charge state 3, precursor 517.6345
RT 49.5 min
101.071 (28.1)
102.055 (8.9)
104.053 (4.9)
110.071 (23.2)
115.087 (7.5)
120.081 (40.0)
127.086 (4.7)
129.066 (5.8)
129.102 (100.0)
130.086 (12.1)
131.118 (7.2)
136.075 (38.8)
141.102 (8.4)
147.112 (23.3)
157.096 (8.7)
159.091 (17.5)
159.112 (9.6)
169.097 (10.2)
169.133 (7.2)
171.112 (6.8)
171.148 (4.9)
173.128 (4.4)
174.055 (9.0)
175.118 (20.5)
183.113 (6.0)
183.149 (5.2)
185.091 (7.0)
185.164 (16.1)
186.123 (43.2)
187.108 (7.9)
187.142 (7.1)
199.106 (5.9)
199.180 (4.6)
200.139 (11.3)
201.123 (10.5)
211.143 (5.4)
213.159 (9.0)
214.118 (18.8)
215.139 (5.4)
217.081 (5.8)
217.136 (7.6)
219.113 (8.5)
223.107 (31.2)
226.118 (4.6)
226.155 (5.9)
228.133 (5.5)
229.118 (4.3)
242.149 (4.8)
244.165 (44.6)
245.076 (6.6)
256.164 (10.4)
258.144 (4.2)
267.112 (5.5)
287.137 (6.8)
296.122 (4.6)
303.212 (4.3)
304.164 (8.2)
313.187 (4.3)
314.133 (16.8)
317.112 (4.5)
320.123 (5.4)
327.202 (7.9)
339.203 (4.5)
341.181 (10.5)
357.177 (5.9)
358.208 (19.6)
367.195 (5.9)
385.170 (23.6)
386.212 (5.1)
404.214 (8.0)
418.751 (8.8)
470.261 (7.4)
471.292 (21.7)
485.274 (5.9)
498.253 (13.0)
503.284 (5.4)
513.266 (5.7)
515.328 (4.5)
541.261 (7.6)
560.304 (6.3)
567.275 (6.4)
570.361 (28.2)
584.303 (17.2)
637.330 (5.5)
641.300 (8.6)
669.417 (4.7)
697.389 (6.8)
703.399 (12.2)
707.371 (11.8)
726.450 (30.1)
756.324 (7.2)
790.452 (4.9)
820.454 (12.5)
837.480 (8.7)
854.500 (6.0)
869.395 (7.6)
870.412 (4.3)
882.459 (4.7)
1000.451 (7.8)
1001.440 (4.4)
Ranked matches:
* AKPTDALQGVVLNPK, 0.99
Modifications: none
Calculated mass: 1549.8828 Da
Precursor error: -0.7 ppm
Intensity explained: 42%
Bond coverage: 11 of 14
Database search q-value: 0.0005
From protein: ATPase family AAA domain-containing protein 3A homolog (bor, Q9VEX6)
Assignments:
immonium Q	101.071
y1-H2O	129.102
y1-NH3	130.086
y1	147.112
b2-NH3	183.113
b2	200.139
y2-H2O	226.155
y2	244.165
internal GVV	256.164
internal PTD-H2O	296.122
internal ALQ	313.187
internal PTD	314.133
internal KPT	327.202
y3-NH3	341.181
y3	358.208
internal PTDA	385.170
y4	471.292
a5	485.274
internal PTDAL	498.253
b5	513.266
b6-NH3	567.275
y5	570.361
b6	584.303
b7	697.389
y7	726.450
y8-NH3	837.480
y8	854.500
b9	882.459

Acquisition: The biological material was derived from Drosophila melanogaster. Digest: trypsin. Instrument used: Q Exactive. Fragmentation used: HCD.